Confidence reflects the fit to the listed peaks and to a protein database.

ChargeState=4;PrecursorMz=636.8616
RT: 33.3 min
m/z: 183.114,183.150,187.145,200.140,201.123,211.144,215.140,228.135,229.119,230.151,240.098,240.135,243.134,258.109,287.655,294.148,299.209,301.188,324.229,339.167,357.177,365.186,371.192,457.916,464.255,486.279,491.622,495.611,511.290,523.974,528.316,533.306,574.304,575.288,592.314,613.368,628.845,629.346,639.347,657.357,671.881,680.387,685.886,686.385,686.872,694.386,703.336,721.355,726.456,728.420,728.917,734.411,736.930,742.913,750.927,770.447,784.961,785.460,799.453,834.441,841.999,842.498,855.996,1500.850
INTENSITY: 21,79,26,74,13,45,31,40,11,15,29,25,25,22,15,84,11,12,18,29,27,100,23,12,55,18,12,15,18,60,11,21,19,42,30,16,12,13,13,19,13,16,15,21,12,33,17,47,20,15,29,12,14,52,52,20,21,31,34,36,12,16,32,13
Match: INEKKISSMKDLLPILEQVAKM[Oxidation]
Confidence: 99%
Mods: oxidation on M22
Chemical formula: C112H198N28O34S2
Monoisotopic mass: 2543.4067 Da
Matched intensity: 68%
Backbone bonds with an ion: 13 of 21
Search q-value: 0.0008
Species: Nitrospira moscoviensis
Precursor neutral mass: 2543.417 Da
Specificity: one end was not made by the enzyme
Fragment matches: IS-H2O internal at 183.114 | LP-CO internal at 183.150 | a2 at 200.140 | IS internal at 201.123 | LP internal at 211.144 | LE-CO internal at 215.140 | b2 at 228.135 | DL internal at 229.119 | y2-CH4SO at 230.151 | EQ-H2O internal at 240.098 | LE internal at 243.134 | EQ internal at 258.109 | y2 at 294.148 | VAK internal at 299.209 | y3-CH4SO at 301.188 | LLP internal at 324.229 | b3-H2O at 339.167 | b3 at 357.177 | y3 at 365.186 | LEQ internal at 371.192 | y4 at 464.255 | y5-CH4SO at 528.316 | b14^3 at 533.306 | y5-NH3 at 575.288 | y5 at 592.314 | b5 at 613.368 | y6-CH4SO at 657.357 | b12^2 at 694.386 | y6 at 721.355 | b6 at 726.456 | b13^2 at 750.927 | y7-CH4SO at 770.447 | b14^2 at 799.453 | y7 at 834.441 | b15^2 at 855.996 | b13 at 1500.850

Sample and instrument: The biological material was derived from Nitrospira moscoviensis. Sample conditions: strain: M-1; genome: NZ_CP011801.1; material: cells; medium: NOB mineral salts medium with nitrite; setting: membrane bioreactor, steady state; extract: membrane protein fraction (DDM solubilised). Digest: chymotrypsin. Source instrument: Q Exactive.